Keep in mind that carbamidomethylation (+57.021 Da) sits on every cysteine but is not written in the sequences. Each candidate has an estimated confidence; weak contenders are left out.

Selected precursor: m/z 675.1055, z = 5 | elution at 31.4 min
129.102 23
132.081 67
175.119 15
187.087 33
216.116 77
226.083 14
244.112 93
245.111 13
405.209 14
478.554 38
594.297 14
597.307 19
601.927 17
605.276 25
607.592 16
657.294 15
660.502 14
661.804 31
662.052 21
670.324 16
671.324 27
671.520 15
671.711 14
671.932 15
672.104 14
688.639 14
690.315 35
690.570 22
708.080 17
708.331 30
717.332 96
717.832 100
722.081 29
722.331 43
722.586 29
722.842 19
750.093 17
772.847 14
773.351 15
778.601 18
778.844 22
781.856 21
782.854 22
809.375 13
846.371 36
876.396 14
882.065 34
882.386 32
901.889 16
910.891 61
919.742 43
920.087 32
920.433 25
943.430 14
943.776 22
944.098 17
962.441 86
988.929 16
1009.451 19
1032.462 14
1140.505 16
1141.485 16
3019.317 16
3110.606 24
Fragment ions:
717.83,b15-H2O++
717.33,y12++
244.11,b2
962.44,y27+++
216.12,a2
910.89,y15++
919.74,y25+++
478.55,y12+++
846.37,y14++
882.07,y24+++
708.33,y12-H2O++
781.86,y13++
1009.45,b20-H2O++
988.93,y17++
901.89,y15-H2O++
1140.51,y20++
670.32,y5
607.59,y15+++
773.35,y13-NH3++
175.12,y1
405.21,y3
671.71,p-NH3^5
943.43,y26+++
1032.46,y18++
772.85,y13-H2O++
688.64,y18+++
Interpretation: GWNEGALGGHLSESGVEEEPQHESGQHQTER (0.99)
Molecular formula: C139H207N45O54
Mass error: +2.3 ppm
Bonds covered: 15 of 30
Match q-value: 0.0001
Order taken from the database: G1-W2, N3-E4, G8-L11, S12-E13, G15-V16, P20-Q26, H27-Q28, T29-E30

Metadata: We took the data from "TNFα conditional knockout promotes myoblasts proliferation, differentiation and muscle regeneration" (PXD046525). The sample material stems from Mus musculus. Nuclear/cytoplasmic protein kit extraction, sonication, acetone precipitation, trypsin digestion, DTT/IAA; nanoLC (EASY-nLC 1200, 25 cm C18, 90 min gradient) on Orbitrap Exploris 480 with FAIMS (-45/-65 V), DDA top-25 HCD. Recorded for this sample: material: primary myoblasts; genotype: floxed control (Tnf flox); time: 2 days differentiation; extract: cytoplasmic protein fraction. Enzyme used for proteolysis: trypsin. How were the spectra acquired? On Orbitrap Exploris 480, using HCD.